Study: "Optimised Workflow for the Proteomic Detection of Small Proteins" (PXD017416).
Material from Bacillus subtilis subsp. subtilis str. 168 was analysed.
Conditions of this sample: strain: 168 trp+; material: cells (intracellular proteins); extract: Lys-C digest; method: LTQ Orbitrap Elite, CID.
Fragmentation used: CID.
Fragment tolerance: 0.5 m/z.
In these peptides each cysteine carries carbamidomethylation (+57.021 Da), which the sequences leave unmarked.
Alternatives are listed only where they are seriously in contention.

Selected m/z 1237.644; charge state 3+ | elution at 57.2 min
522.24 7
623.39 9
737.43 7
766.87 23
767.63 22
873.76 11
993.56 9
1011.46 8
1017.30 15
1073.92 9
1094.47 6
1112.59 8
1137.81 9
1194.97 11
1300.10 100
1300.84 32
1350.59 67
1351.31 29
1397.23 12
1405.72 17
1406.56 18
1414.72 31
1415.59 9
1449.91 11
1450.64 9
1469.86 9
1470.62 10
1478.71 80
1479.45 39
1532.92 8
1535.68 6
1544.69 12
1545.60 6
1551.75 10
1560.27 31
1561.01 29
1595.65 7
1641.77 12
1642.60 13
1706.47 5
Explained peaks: 522.24 y4, 623.39 y5 +T, 1532.92 y13, 766.87 y13^2, 1017.30 y18^2, 1073.92 y19^2 +L, 1300.10 y23^2, 1350.59 y24^2 +T, 1414.72 y25^2 +Q, 1450.64 y26^2 +A, 1478.71 y27^2 +G, 1560.27 y28^2 +Y, 1641.77 y29^2 +Y, 1706.47 y30^2 +E, 1011.46 b9, 1112.59 b10 +T, 1544.69 b28^2, 1595.65 b29^2 +T, 1405.72 y25-18^2, 1469.86 y27-18^2, 737.43 b6-18, 993.56 b9-18, 1094.47 b10-18, 1535.68 b28-18^2, 1551.75 y28-17^2 or y28-18^2
Proposed peptides: {"VTVEYYGAQTPLNQLSSIN[Deamidated]VPEARMLVITPYDK": "40%", "VTVEYYGAQTPLN[Deamidated]QLSSINVPEARMLVITPYDK": "30%", "VTVEYYGAQTPLNQ[Deamidated]LSSINVPEARMLVITPYDK": "20%", "other": "10%"}
Localization is not certain.
Organism: Bacillus subtilis; Neutral mass: 3709.910 Da